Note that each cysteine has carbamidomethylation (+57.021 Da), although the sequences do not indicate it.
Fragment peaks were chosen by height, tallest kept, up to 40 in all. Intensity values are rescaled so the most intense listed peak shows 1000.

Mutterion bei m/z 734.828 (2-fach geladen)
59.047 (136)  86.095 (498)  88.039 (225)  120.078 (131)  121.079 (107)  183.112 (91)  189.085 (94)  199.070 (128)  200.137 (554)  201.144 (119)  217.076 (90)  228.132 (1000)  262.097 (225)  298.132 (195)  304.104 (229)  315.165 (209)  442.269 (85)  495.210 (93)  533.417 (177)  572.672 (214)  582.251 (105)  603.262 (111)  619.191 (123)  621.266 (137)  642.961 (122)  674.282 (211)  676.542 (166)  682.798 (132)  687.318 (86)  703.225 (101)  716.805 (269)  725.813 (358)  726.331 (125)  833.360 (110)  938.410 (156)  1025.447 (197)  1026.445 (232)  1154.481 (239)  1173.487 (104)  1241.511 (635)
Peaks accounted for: y8 938.410, y9 1025.447, y10 1154.481, y11 1241.511, y11++ 621.266, b2 228.132, b3 315.165, b11-H2O 1173.487, a2 200.137, prec-H2O++ 725.813, internal-ST 189.085, immonium L/I 86.095, immonium D 88.039, y9 isotope 1026.445
Ranking:
1. NLSESTSDEDLMK	0.90
Chemical formula: C58H97N15O27S
Theoretical neutral mass: 1467.6399 Da
Matched intensity: 56%
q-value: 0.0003
Protein: Polyadenylate-binding protein (L484_002253, W9SEC5)
Position in protein: 213-225
Measured neutral mass: 1467.641 Da
Residues whose order the peaks leave open: N1-L2, T6-K13

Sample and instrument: Sample organism: Morus alba. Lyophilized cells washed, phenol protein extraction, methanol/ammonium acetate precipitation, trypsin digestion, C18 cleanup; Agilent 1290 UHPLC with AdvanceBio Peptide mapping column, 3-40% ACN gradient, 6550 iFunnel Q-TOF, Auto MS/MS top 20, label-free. Sample details: material: suspension culture cells; extract: total protein, phenol extraction, tryptic digest. The proteins had been digested by trypsin. Note that the data were acquired on 6550 iFunnel Q-TOF LC/MS with CID fragmentation.